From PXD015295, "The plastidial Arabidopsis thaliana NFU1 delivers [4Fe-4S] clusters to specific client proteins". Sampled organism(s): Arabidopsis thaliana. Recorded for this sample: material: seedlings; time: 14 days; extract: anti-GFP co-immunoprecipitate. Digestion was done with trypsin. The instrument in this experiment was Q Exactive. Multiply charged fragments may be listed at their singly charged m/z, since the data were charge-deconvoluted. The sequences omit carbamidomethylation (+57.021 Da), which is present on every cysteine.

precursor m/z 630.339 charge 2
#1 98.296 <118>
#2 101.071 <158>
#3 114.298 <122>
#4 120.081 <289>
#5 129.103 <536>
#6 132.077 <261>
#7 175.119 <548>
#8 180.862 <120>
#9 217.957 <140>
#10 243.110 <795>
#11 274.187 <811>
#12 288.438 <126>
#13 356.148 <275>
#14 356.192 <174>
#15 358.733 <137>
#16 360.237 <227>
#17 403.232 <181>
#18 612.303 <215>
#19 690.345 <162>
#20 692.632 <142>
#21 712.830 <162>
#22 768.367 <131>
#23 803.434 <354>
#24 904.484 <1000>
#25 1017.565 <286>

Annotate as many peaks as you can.
y1 175.119, y3 360.237, y6 690.345, y7 803.434, y8 904.484, y9 1017.565, b2 243.110, b3 356.192, Imm-Q 101.071

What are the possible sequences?
NQITITNDKGR 0.99

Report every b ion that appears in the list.
b2 and b3.

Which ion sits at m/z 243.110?
Ion: b2. m/z: 243.110. Corresponds to the first 2 residues (NQ), charge 1+.

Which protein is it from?
Heat shock 70 kDa protein 5 (HSP70-5, Q9S9N1), residues 504 to 514 (shared; other genes: 1).